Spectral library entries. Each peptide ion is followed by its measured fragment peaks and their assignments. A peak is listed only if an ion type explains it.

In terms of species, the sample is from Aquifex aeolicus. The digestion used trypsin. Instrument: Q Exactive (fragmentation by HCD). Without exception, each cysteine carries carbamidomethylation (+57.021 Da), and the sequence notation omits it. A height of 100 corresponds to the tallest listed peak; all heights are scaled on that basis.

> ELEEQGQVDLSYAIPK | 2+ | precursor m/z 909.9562
244.165 100 y2, 1190.640 52 y11, 215.138 37 a2, 1005.560 32 y9, 906.488 31 y8
259.091 29 internal EE, 354.167 25 b3-18, 241.081 25 internal EE-18, 226.156 20 y2-18, 243.134 20 b2
225.123 18 b2-18, 678.384 18 y6, 357.252 14 y3, 1301.683 14 y12-17, 258.109 13 internal EQ
428.286 12 y4
Estimated confidence: 0.99